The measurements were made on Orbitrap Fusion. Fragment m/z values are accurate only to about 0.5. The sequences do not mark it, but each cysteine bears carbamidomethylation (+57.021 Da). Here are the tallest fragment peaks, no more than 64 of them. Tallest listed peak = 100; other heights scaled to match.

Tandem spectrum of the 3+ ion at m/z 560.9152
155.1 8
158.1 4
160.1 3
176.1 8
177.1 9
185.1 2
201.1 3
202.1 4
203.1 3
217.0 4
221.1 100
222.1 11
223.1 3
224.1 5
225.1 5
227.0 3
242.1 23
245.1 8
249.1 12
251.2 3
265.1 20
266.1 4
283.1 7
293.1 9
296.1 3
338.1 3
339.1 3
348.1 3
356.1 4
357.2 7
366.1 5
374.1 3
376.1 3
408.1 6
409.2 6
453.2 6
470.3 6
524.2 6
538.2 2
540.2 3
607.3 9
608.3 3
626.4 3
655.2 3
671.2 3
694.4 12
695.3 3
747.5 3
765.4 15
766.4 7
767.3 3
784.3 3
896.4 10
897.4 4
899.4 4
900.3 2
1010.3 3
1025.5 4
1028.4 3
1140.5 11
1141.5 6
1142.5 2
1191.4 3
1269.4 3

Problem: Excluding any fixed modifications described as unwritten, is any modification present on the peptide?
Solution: Yes. What should be reported: a heavy SILAC label on K14.

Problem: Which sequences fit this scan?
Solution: TFYEDEMASHLDSK[Label:13C(6)15N(2)] [99%]

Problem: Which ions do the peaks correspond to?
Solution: 155.1 = y1 +K[Label:13C(6)15N(2)], 242.1 = y2 +S, 357.2 = y3 +D, 470.3 = y4 +L, 607.3 = y5 +H, 694.4 = y6 +S, 765.4 = y7 +A, 896.4 = y8 +M, 1025.5 = y9 +E, 1140.5 = y10 +D, 1269.4 = y11 +E, 249.1 = b2 +TF, 224.1 = y2-H2O, 225.1 = y2-NH3, 453.2 = y4-NH3, 221.1 = a2, 608.3 = y5 M+1, 695.3 = y6 M+1, 766.4 = y7 M+1, 897.4 = y8 M+1, 1141.5 = y10 M+1

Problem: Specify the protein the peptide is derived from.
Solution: A-kinase anchor protein 8-like (AKAP8L, Q9ULX6), residues 398 to 411.